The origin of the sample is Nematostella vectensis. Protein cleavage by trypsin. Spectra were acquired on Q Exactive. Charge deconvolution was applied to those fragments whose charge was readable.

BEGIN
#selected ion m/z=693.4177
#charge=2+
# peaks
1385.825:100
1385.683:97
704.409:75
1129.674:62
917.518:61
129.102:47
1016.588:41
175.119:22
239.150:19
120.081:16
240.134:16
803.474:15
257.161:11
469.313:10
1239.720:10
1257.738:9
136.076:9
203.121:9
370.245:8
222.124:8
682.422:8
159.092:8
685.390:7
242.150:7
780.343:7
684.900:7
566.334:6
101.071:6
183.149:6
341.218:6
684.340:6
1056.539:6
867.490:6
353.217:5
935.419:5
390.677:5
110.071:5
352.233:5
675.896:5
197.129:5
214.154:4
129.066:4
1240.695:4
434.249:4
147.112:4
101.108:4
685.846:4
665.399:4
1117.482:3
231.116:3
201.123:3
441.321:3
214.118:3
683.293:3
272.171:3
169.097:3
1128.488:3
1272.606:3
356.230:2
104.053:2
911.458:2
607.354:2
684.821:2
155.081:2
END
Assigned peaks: 175.119 (y1); 607.354 (y5); 704.409 (y6); 803.474 (y7); 917.518 (y8); 1016.588 (y9); 1129.674 (y10); 1257.738 (y11); 257.161 (b2); 370.245 (b3); 469.313 (b4); 682.422 (b6); 356.230 (y3-NH3); 1239.720 (y11-H2O); 1240.695 (y11-NH3); 239.150 (b2-H2O); 240.134 (b2-NH3); 352.233 (b3-H2O); 353.217 (b3-NH3); 566.334 (b5-NH3); 665.399 (b6-NH3); 101.108 (a1); 441.321 (a4); 684.900 (parent-NH3^2); 1385.825 (parent); 197.129 (internal VP); 214.118 (internal VN); 214.154 (internal QL-CO); 242.150 (internal QL); 341.218 (internal QLV); 101.071 (immonium Q); 120.081 (immonium F)
Sequence: KQLVNVPSFVVR
Confidence in the match: 0.99
Modified residues: none
Calculated mass: 1384.8191 Da
Explained intensity: 66%
Bonds covered: 8 of 11
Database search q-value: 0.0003
Order not shown by the fragments: S8-V11